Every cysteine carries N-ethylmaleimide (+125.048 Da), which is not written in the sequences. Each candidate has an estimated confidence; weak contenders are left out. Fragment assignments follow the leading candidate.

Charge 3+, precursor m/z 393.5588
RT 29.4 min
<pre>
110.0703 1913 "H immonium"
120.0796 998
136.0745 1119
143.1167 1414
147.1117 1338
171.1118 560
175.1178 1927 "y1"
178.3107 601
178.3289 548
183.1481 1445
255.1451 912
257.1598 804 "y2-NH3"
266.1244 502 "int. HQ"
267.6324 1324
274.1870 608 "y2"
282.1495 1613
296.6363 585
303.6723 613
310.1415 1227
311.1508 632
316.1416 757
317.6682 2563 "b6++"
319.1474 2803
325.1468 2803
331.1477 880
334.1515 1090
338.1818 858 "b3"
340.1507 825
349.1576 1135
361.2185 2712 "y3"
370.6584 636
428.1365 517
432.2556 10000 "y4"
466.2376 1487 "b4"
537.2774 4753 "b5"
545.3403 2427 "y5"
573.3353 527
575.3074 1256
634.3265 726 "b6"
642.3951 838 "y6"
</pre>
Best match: SLHQAPIASVR [99%]
Mods: none; Elemental formula: C51H87N17O15; Calculated monoisotopic mass: 1177.6568 Da; Precursor mass error: -1.9 ppm; Intensity explained: 53%; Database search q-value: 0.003; Observed mass: 1177.655 Da; Cleavage: one end was not made by the enzyme

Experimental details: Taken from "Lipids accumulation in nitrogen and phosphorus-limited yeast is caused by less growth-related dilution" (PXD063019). The study covers Yarrowia lipolytica and Rhodotorula toruloides. The sample: strain: IFO0880; material: cells; method: label-free data-dependent acquisition, Orbitrap Fusion Lumos. The digestion used trypsin. Fragmentation was carried out by HCD.